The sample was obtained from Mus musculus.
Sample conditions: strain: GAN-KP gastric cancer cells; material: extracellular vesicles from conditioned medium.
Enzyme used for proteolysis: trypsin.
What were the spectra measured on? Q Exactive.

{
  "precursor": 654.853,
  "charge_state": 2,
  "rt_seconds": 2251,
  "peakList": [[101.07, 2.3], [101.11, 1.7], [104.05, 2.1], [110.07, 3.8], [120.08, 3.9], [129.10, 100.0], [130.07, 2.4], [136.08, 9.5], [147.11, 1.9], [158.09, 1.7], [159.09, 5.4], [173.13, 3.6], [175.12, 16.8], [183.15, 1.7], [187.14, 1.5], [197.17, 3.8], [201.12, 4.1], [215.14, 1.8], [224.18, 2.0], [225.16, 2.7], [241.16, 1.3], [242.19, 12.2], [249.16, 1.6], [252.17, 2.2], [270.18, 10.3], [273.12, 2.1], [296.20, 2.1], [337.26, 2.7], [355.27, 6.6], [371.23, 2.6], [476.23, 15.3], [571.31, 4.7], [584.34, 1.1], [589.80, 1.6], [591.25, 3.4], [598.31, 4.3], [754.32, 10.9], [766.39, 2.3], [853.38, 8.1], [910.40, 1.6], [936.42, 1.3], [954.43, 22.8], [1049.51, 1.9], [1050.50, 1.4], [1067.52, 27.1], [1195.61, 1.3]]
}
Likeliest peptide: IKLTVYDWDR [99%]
Modified residues: none | Molecular formula: C61H93N15O17 | Bond coverage: 8 of 9 | Protein: Myoferlin (Myof, Q69ZN7) | Protein's organism: Mus musculus | Neutral mass: 1307.691 Da | Order not shown by the fragments: W8-D9
Annotation:
mz,ion
175.12,y1
476.23,y3
591.25,y4
754.32,y5
853.38,y6
954.43,y7
1067.52,y8
1195.61,y9
598.31,y9^2+
242.19,b2
355.27,b3
158.09,y1-17
273.12,y2-17
936.42,y7-18
1049.51,y8-18
1050.50,y8-17
224.18,b2-18
225.16,b2-17
337.26,b3-18
173.13,internal TV-28
187.14,internal LT-28
201.12,internal TV
215.14,internal LT
101.11,imm. K
136.08,imm. Y
159.09,imm. W